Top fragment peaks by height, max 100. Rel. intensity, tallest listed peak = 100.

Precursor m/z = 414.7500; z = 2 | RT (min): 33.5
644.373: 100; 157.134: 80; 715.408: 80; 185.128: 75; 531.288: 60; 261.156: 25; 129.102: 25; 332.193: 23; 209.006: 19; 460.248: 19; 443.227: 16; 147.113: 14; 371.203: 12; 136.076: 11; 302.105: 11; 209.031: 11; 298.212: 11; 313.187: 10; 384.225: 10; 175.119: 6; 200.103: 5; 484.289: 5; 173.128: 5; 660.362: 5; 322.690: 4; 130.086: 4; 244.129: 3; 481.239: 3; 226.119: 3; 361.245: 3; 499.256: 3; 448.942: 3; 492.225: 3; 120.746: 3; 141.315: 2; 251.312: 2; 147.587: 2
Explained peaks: 147.113 y1, 261.156 y2, 332.193 y3, 460.248 y4, 531.288 y5, 644.373 y6, 322.690 y6²⁺, 715.408 y7, 185.128 b2, 298.212 b3, 129.102 y1-H2O, 130.086 y1-NH3, 244.129 y2-NH3, 443.227 y4-NH3, 157.134 a2, 200.103 int(AQ), 313.187 int(LAQ), 384.225 int(ALAQ)
Match: IALAQANK, 99%
Calculated monoisotopic mass: 827.4865 Da
Precursor error: -1.3 ppm
Bond coverage: 7 of 7
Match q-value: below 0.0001
From protein: Bifunctional protein GlmU (glmU, A0A3S6QMT3)
Organism: Liquorilactobacillus hordei

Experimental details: Label-free proteomics of water kefir lactic acid bacteria (Lactobacillus nagelii and Lactobacillus hordei) grown alone or in co-culture with Saccharomyces cerevisiae, to predict metabolic exchange between bacteria and yeast. Cultures were grown in water kefir medium for 10 h in triplicate; this dataset holds a single-culture L. hordei run. For digestion, trypsin was used. Acquisition: HCD on Q Exactive HF.